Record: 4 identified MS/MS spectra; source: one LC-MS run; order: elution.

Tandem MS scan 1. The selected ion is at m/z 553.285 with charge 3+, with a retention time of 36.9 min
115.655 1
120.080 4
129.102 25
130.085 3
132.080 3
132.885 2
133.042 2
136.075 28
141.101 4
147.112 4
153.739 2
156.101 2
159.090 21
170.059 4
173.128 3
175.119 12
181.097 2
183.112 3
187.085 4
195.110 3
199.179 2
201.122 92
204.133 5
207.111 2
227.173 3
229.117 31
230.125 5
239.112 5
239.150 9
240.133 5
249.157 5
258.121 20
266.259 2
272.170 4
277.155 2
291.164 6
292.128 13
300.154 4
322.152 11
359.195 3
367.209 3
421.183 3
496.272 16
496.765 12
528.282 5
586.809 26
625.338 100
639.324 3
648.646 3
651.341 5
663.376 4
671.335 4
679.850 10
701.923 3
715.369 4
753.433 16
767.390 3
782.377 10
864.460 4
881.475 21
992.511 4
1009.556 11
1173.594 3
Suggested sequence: N(+0.98)LAWYQQKPGQAPR
Posterior probability: 0.99
Chemical formula: C75H112N22O21
Peak identities: 136.075 -> imm(Y), 159.090 -> imm(W), 175.119 -> y1, 201.122 -> a2, 229.117 -> b2, 258.121 -> int(AW), 272.170 -> y2, 292.128 -> int(YQ), 300.154 -> b3, 421.183 -> int(AWY), 496.765 -> y9-17^2, 528.282 -> y5, 586.809 -> y10^2, 625.338 -> y6, 671.335 -> y11-17^2, 679.850 -> y11^2, 715.369 -> y12^2, 753.433 -> y7, 864.460 -> y8-17, 992.511 -> y9-17, 1009.556 -> y9

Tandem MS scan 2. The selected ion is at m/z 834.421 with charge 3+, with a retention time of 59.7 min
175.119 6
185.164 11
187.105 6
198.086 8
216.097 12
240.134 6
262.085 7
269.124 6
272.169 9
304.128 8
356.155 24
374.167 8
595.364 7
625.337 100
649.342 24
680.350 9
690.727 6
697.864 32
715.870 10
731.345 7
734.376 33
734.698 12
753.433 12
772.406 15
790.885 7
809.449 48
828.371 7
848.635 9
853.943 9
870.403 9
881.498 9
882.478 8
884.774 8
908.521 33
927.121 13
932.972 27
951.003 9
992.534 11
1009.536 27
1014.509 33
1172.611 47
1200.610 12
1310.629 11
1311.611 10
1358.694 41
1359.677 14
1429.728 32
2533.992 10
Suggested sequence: (+42.01)-RASQSVSSNLAWYQQKPGQAPR
Posterior probability: 0.90
Chemical formula: C108H169N35O34
Peak identities: 175.119 -> y1, 272.169 -> y2, 374.167 -> int(ASQS), 625.337 -> y6, 753.433 -> y7, 828.371 -> b8-17, 881.498 -> y8, 992.534 -> y9-17, 1009.536 -> y9, 1172.611 -> y10, 1358.694 -> y11, 1429.728 -> y12

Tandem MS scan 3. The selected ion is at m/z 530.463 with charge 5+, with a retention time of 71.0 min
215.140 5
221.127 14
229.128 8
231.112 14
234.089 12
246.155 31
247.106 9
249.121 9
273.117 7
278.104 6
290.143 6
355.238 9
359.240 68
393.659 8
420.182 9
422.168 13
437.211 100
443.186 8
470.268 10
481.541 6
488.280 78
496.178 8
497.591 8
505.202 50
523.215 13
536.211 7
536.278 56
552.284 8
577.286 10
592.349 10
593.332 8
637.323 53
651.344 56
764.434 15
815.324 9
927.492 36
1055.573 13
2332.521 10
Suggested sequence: C(+57.02)TAFHDNEETFLKKYLYEIAR
Posterior probability: 0.90
Chemical formula: C120H178N30O36S
Peak identities: 221.127 -> int(TF-28), 229.128 -> y2-17, 231.112 -> int(TF-18), 234.089 -> a2, 246.155 -> y2, 249.121 -> int(TF), 359.240 -> y3, 470.268 -> y4-18, 488.280 -> y4, 496.178 -> int(HDNE), 592.349 -> y9^2, 651.344 -> y5, 764.434 -> y6, 927.492 -> y7, 1055.573 -> y8

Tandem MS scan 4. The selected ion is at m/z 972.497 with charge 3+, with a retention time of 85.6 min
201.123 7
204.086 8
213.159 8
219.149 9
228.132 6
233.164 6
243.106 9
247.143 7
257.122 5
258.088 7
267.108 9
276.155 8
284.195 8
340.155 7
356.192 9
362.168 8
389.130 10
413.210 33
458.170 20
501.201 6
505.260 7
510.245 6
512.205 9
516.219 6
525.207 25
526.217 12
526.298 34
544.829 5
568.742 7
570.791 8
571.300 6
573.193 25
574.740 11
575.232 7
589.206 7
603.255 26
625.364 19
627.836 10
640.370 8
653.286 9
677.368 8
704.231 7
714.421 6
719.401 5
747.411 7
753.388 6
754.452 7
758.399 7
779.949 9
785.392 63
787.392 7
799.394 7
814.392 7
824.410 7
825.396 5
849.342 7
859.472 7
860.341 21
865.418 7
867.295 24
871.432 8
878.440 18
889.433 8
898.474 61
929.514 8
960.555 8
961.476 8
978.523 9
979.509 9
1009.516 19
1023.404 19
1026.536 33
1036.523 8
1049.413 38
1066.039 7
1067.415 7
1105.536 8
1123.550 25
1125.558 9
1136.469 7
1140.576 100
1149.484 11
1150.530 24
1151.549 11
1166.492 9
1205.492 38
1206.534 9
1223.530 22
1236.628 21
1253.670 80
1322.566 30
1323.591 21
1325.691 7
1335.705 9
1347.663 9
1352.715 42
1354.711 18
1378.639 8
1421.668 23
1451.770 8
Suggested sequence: (+42.01)-AKRMPC(+57.02)AEDYLSVVLNQLC(+57.02)VLHEK
Posterior probability: 0.90
Chemical formula: C126H207N35O38S3
Peak identities: 276.155 -> y2, 356.192 -> int(LNQ), 389.130 -> int(MPC(+57.02)), 413.210 -> y3, 458.170 -> int(PC(+57.02)AE), 505.260 -> y8-17^2, 510.245 -> int(C(+57.02)VLH), 516.219 -> int(NQLC(+57.02)), 526.298 -> y4, 570.791 -> y9^2, 573.193 -> int(PC(+57.02)AED), 625.364 -> y5, 785.392 -> y6, 898.474 -> y7, 1009.516 -> y8-17, 1026.536 -> y8, 1066.039 -> b18^2, 1123.550 -> y9-17, 1140.576 -> y9, 1236.628 -> y10-17, 1253.670 -> y10, 1335.705 -> y11-17, 1352.715 -> y11, 1451.770 -> y12

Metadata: In terms of species, the sample is from Homo sapiens. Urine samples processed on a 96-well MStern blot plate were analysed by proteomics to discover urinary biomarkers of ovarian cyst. Recorded for this sample: material: urine; method: MStern blot, Q Exactive, 75 min gradient, DDA. Tandem mass spectra were obtained by HCD.